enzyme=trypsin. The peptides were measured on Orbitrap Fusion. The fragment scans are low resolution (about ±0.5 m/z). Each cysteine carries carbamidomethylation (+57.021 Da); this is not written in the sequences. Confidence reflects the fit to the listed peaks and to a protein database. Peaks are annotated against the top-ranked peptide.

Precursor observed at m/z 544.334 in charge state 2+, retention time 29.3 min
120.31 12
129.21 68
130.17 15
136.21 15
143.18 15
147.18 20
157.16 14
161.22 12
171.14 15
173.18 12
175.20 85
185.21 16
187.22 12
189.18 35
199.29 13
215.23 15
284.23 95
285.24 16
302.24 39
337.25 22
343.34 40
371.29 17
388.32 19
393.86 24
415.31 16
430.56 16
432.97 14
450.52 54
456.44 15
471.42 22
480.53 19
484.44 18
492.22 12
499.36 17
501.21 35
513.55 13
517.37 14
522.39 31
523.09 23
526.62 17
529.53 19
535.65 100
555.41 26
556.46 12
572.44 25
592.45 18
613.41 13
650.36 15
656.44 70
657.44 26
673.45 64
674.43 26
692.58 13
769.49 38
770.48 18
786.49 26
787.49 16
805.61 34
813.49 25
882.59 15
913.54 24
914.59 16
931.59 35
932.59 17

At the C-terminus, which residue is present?
Arginine, i.e. R.

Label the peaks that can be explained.
y1 +R 175.20
y3 +GR 388.32
y5 +AI 572.44
y6 +T 673.45
y6(2+) 337.25
y7 +L 786.49
y7(2+) 393.86
y8(2+) +L 450.52
b2 +ST 189.18
b3 +L 302.24
b4 +L 415.31
b9 913.54
y1-18 157.16
y3-17 371.29
y5-17 555.41
y8-17 882.59
b2-18 171.14
b3-18 284.23
a2 161.22
y9(2+) or y4 501.21
precursor-18(2+) 535.65
y5-17+i 556.46
y6+i 674.43
y7+i 787.49
b9+i 914.59

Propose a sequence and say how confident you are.
STLLTAIGRR
Chance of being right: 99%

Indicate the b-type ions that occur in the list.
b2, b3, b4 and b9.

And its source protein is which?
ABC transporter F family member 1 (ABCF1, Q9FJH6), residues 108 to 117.